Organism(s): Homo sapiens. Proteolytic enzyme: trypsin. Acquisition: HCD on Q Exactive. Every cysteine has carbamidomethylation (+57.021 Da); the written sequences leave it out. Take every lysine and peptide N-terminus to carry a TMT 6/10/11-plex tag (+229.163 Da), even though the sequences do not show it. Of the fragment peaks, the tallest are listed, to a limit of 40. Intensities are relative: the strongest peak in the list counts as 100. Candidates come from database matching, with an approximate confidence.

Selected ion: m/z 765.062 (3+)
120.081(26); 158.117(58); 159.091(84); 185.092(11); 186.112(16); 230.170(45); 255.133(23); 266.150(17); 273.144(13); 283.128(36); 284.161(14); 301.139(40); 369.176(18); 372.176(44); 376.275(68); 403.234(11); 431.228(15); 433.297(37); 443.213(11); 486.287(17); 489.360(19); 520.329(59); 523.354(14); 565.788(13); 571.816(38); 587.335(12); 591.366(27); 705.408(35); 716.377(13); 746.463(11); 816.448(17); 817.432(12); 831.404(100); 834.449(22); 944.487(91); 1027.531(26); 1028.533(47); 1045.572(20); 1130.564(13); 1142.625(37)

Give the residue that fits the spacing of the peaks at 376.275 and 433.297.
A gap of 57.022 fits glycine (G), residue mass 57.021.

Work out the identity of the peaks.
immonium W (159.091), tag ion (230.170), y1 (376.275), y2 (433.297), b3 (486.287), y3 (520.329), b4 (587.335), y4 (591.366), y5 (705.408), b5 (716.377), y6-18 (816.448), y6-17 (817.432), b6 (831.404), y6 (834.449), b7 (944.487), b8 (1130.564)

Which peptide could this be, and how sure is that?
NAATEDLWESLENASGK, 0.99

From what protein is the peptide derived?
Puromycin-sensitive aminopeptidase (NPEPPS, P55786), residues 472 to 488.